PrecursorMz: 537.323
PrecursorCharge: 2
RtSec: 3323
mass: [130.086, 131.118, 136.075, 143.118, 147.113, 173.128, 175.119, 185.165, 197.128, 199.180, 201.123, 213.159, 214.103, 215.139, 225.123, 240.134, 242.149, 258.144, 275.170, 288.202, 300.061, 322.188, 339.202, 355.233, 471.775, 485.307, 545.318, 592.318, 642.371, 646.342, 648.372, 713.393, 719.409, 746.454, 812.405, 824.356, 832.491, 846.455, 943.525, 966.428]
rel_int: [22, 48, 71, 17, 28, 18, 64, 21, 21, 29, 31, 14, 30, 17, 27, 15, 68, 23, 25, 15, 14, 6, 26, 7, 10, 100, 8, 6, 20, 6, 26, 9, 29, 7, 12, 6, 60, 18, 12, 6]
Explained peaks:
ion	m/z
y1 +K	147.113
y2 +Q	275.170
y4 +PI	485.307
y5 +Y	648.372
y6 +A	719.409
y7 +L	832.491
b2 +LQ	242.149
b3 +L	355.233
y1-NH3	130.086
y2-NH3	258.144
y8-NH3	943.525
b2-NH3	225.123
int PIQ	339.202
Y immonium	136.075
Peptide: LQLAYPIQK
Match confidence: 0.99
PTMs: none
Intensity explained: 53%
Cleavages seen: 6 of 8
Precursor neutral mass: 1072.631 Da
Residues the ladder does not order: L1-Q2, P6-I7

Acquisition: Protease for the digest: trypsin. Data acquired on Q Exactive.